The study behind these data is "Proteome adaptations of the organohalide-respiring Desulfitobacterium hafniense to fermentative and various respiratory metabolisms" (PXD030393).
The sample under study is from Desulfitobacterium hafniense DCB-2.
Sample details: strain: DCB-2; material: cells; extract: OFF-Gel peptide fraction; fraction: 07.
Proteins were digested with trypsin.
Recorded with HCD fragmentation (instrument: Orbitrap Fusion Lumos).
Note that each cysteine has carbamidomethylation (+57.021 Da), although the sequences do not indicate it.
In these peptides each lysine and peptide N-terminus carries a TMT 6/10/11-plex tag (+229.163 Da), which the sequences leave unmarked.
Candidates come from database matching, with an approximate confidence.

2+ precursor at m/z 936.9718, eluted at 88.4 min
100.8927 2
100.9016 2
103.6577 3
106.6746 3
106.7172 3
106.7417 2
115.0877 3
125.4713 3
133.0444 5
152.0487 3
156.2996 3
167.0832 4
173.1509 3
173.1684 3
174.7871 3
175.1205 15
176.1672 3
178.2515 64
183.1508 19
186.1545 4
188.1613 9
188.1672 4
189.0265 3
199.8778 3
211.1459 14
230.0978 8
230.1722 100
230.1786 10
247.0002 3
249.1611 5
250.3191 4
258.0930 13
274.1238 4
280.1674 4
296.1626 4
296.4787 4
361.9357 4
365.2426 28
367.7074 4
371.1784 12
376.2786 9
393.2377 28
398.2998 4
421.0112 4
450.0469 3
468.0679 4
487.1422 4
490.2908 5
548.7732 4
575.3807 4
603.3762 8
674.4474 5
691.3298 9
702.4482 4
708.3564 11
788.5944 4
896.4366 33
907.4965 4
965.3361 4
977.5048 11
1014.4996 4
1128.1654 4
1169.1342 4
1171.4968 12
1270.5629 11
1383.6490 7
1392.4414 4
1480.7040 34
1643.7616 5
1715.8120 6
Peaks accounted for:
133.0444  immonium C(cam)
175.1205  y1
230.1722  tag ion
365.2426  a1
371.1784  int PCL
393.2377  b1
490.2908  b2
575.3807  a3
603.3762  b3
674.4474  a4
691.3298  y5-NH3
702.4482  b4
708.3564  y5
896.4366  y7
977.5048  b6
1171.4968  y9
1270.5629  y10
1383.6490  y11
1480.7040  y12
Suggested sequence: YPIVCDTSPCLYR (near certain)
Precursor error: +9.5 ppm | Explained intensity: 53% | Backbone bonds with an ion: 7 of 12 | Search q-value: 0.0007 | Organism: Desulfitobacterium hafniense | Measured neutral mass: 1871.929 Da